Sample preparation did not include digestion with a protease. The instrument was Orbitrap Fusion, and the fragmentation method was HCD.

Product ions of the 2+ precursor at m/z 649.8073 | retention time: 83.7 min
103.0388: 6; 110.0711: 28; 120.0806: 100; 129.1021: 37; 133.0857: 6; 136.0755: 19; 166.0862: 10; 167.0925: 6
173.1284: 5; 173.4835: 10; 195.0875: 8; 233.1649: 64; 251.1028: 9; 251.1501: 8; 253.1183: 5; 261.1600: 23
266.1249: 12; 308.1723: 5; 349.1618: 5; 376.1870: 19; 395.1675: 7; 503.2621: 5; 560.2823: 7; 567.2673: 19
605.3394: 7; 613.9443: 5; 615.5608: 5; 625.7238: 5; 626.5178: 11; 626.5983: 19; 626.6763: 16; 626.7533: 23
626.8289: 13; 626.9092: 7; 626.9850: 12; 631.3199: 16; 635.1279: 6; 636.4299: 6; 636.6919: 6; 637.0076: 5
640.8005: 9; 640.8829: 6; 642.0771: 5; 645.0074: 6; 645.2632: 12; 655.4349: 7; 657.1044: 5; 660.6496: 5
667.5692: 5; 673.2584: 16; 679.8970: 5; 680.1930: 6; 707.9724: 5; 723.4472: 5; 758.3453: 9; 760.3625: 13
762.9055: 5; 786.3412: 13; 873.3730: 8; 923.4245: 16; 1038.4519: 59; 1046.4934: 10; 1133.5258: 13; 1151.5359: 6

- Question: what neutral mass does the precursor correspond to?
  Computed: 1297.600 Da. Method: (m/z − 1.00728) × 2.

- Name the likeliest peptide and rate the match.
  1. FLDYEAGHLSF	0.99

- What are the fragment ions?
  166.09 -> y1, 253.12 -> y2, 503.26 -> y4, 560.28 -> y5, 631.32 -> y6, 760.36 -> y7, 923.42 -> y8, 1038.45 -> y9, 1151.54 -> y10, 261.16 -> b2, 376.19 -> b3, 1046.49 -> b9, 1133.53 -> b10, 567.27 -> b10++, 233.16 -> a2, 640.80 -> prec-H2O++, 167.09 -> internal-GH-CO, 195.09 -> internal-GH, 251.15 -> internal-HL, 266.12 -> internal-AGH, 308.17 -> internal-GHL, 395.17 -> internal-EAGH, 110.07 -> H immonium, 120.08 -> F immonium, 136.08 -> Y immonium

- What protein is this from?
  E3 ubiquitin-protein ligase TRIM11 (TRIM11, Q96F44), residues 407 to 417.

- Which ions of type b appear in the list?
  b2, b3, b9 and b10.

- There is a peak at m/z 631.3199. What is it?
  The ion y6 gives the peak at m/z 631.3199; it corresponds to the last 6 residues (AGHLSF), charge 1+.

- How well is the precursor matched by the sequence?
  The deviation from the calculated m/z of 649.8062 is +1.6 ppm.